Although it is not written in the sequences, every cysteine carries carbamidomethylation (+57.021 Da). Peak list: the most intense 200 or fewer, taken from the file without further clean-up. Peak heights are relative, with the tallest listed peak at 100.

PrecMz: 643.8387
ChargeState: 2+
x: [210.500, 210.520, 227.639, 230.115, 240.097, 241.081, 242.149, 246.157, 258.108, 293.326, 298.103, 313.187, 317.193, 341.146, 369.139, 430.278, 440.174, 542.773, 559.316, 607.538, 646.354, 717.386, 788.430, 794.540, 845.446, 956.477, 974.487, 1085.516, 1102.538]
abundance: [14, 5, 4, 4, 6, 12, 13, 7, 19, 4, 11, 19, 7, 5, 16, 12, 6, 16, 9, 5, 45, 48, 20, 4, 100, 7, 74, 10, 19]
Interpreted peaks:
int AAS 230.115
int QE-H2O 240.097
int LQ 242.149
y2 246.157
int QE 258.108
b3 313.187
y3 317.193
y4 430.278
y11-H2O++ 542.773
y5 559.316
y6 646.354
y7 717.386
y8 788.430
y9 845.446
y10-H2O 956.477
y10 974.487
y11-NH3 1085.516
y11 1102.538
First choice: ALQEGAASELAAR (99%)
PTMs: none
Molecular formula: C53H91N17O20
Monoisotopic mass: 1285.6626 Da
Observed mass: 1285.663 Da
Stretches of unproven order: A1-L2, A12-R13

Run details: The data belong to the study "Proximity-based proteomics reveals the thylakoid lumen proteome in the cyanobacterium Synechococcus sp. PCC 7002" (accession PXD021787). Organisms in this study: Synechococcus sp. and Picosynechococcus sp. PCC 7002. APEX2 proximity labelling was used to map the thylakoid lumen proteome of the cyanobacterium Synechococcus sp. PCC 7002. Biotinylated proteins from cells expressing lumen-targeted PsbU-APEX2 were compared with those from cells expressing cytoplasmic GFP-APEX2 (two independent samples each) by label-free proteomics. Experimental condition: strain: PCC 7002; material: cells; medium: A+ medium, 37 °C, continuous light; treatment: biotin-phenol 2.5 mM 30 min then H2O2 10 mM 1 min (APEX2 labelling); extract: streptavidin enrichment of biotinylated proteins, on-bead trypsin digest. Proteins were cut into peptides with trypsin. The mass spectrometer was Q Exactive HF-X. Peaks come from MaxQuant's processed lists, in which most multiply charged fragments are given as 1+.